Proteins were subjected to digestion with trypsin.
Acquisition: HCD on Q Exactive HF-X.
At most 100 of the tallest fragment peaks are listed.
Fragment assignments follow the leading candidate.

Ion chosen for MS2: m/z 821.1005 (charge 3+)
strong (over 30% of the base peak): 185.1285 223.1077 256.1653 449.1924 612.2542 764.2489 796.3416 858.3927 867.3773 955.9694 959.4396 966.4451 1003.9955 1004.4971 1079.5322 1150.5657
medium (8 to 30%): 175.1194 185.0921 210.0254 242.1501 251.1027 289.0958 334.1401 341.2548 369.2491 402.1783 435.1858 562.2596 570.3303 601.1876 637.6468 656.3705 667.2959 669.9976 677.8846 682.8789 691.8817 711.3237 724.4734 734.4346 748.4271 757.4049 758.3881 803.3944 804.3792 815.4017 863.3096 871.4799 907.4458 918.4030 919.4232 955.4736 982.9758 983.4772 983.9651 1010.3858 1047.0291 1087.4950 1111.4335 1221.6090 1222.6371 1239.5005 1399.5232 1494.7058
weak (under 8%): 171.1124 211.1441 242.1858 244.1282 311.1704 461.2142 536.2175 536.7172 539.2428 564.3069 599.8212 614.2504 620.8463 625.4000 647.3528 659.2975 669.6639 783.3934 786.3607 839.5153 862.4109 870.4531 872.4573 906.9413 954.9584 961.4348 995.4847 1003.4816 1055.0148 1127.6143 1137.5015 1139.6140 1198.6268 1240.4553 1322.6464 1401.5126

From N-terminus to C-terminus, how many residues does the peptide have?
Number of residues: 24.

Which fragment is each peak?
175.12: y1 +R | 539.24: y4 +NCF | 667.30: y5 +Q | 796.34: y6 +E | 867.38: y7 +A | 966.45: y8 +V | 1079.53: y9 +I | 1150.57: y10 +A | 1221.61: y11 +A | 1322.65: y12 +T | 1494.71: y14 +GD | 982.98: y19^2 | 1047.03: y20^2 +K | 185.13: b2 +IA | 256.17: b3 +A | 369.25: b4 +L | 625.40: b7 +KGA | 724.47: b8 +V | 570.33: b12^2 | 620.85: b13^2 +T | 656.37: b14^2 +A | 691.88: b15^2 +A | 748.43: b16^2 +I | 803.39: y15-NH3^2 | 647.35: b14-H2O^2 | 682.88: b15-H2O^2 | 341.25: a4 | 244.13: internal-TAA | 983.48: y19^2 13C

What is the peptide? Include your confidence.
IAALKGAVDKGDTAAIVAEQNCFR 99%

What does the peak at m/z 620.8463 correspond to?
That's b13^2 at m/z 620.8463, in other words the first 13 residues (IAALKGAVDKGDT), charge 2+.

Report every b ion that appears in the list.
b2, b3, b4, b7, b8, b12, b13, b14, b15 and b16.

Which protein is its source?
Imm downregulated 23 (Esi_0085_0010, D7G7Q2), residues 89 to 112.

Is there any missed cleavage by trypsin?
2, on the C-terminal side of K5 and K10.